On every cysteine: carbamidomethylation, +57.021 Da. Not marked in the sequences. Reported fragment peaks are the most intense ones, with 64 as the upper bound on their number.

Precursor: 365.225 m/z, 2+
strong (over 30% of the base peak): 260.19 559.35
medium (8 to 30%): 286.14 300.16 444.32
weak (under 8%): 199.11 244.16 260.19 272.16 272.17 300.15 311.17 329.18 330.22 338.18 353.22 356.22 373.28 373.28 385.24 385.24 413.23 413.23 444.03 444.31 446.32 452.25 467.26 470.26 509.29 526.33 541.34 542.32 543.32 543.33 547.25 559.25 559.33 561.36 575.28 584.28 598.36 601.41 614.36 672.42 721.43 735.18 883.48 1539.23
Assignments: [(260.19, "y2 +IK"), (373.28, "y3 +I"), (444.32, "y4 +A"), (559.35, "y5 +D"), (672.42, "y6 +L"), (286.14, "b3 +GLD"), (470.26, "b5 +AI"), (541.34, "y5-H2O"), (542.32, "y5-NH3"), (452.25, "b5-H2O"), (356.22, "prec-H2O(2+)"), (300.16, "LDA internal")]
Proposed peptide: GLDAIIK
Probability correct: 99%
Mods: none
Molecular formula: C33H60N8O10
Theoretical neutral mass: 728.4432 Da
Cleavages seen: 5 of 6
Species: Candidatus Lokiarchaeum
Residues whose order the peaks leave open: I6-K7

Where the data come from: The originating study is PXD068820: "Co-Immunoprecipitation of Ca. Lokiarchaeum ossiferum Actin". Taxon: Candidatus Lokiarchaeum ossiferum. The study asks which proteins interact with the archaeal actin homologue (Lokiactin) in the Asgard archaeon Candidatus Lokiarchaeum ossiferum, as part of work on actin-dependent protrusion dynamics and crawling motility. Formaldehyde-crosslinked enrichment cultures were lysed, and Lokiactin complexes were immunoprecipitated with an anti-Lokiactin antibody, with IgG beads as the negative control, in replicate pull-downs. Sample details: material: formaldehyde-crosslinked cell lysate; treatment: anti-Lokiactin antibody pull-down; extract: immunoprecipitation, on-bead digest. The protease used was trypsin. The data come from timsTOF HT.